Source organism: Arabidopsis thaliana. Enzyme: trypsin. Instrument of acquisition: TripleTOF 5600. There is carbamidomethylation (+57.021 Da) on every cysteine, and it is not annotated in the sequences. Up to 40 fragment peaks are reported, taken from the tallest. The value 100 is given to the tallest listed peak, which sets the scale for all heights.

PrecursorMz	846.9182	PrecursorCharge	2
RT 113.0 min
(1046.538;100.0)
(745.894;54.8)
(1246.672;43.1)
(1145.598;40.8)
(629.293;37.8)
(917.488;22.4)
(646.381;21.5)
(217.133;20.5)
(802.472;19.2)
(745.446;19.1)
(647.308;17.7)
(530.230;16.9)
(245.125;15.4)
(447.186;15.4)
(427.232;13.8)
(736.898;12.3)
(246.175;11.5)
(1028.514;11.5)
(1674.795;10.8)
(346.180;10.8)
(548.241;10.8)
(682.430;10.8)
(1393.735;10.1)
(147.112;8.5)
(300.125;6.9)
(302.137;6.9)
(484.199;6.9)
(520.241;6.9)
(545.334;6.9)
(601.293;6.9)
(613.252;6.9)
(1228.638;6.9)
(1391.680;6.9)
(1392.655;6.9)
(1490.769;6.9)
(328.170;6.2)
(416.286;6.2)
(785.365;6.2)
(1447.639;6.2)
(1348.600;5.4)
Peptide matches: {"DSPFTVEDGVTEAVVK": "99%"}
Chemical formula: C74H117N17O28; Precursor mass error: -2.1 ppm; Intensity explained: 81%; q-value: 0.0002; Precursor neutral mass: 1691.822 Da
Ions assigned: 147.112 [y1], 416.286 [y4], 545.334 [y5], 646.381 [y6], 745.446 [y7], 802.472 [y8], 917.488 [y9], 1046.538 [y10], 1145.598 [y11], 1246.672 [y12], 1393.735 [y13], 1490.769 [y14], 745.894 [y14²⁺], 300.125 [b3], 447.186 [b4], 548.241 [b5], 647.308 [b6], 1348.600 [b13], 1447.639 [b14], 1028.514 [y10-H2O], 1228.638 [y12-H2O], 736.898 [y14-H2O²⁺], 530.230 [b5-H2O], 629.293 [b6-H2O], 520.241 [a5], 302.137 [int TEA], 328.170 [int PFT-H2O], 346.180 [int PFT]